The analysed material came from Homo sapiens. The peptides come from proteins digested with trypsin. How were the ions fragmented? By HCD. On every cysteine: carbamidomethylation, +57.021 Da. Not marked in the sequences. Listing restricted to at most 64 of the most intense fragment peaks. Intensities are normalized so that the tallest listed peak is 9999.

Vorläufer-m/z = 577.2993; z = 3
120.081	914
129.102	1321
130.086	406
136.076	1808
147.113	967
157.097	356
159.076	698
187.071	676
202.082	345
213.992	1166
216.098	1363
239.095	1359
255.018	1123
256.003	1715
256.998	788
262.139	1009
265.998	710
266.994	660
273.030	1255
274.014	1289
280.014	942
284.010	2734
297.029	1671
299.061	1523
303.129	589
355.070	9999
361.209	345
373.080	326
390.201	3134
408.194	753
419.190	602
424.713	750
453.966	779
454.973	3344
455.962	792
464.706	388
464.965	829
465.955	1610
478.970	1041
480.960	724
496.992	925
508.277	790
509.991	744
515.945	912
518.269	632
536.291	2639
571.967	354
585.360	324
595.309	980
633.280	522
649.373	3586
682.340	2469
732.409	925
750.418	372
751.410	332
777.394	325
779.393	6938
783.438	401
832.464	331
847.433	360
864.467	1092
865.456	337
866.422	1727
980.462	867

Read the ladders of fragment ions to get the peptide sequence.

The precursor has m/z 577.2993 and charge 3+, which gives a neutral mass of 1728.876 Da.

For the y series, read from the C-terminus and start from water plus a proton (19.018):
y1 147.113: +128.095 = K
y2 262.139: +115.026 = D
y3 361.209: +99.070 = V
y4 508.277: +147.068 = F
y5 595.309: +87.032 = S
y6 682.340: +87.031 = S
y7 779.393: +97.053 = P
y8 866.422: +87.029 = S
y9 980.462: +114.040 = N
MH+ minus the last y ion: 749.42 = an open gap

From a start of one proton (1.007), the b ions read from the N-terminal end:
b(n) 536.291: +535.284 = an open gap
b(n) 649.373: +113.082 = L/I
b(n) 750.418: +101.045 = T
b(n) 864.467: +114.049 = N

Together the steps give [gap 535.284]LTNSPSSFVDK, with each open stretch written as its mass. L is written for L/I.

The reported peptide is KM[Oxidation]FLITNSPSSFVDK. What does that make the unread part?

- KM[Oxidation]FL: calculated 535.283, observed 535.284
Total: 1728.876 Da calculated, 1728.876 Da from the precursor.

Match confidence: almost certain
Identified fragments: 779.393 -> y7; 649.373 -> b5; 390.201 -> y7(2+); 536.291 -> b4; 682.340 -> y6; 866.422 -> y8; 129.102 -> y1-18; 864.467 -> b7; 262.139 -> y2; 595.309 -> y5; 147.113 -> y1; 732.409 -> b6-18; 120.081 -> immonium F; 980.462 -> y9; 508.277 -> y4; 408.194 -> internal M[Oxidation]FL; 424.713 -> y8-18(2+); 419.190 -> internal PSSF; 303.129 -> internal TNS; 130.086 -> y1-17; 750.418 -> b6; 847.433 -> b7-17; 361.209 -> y3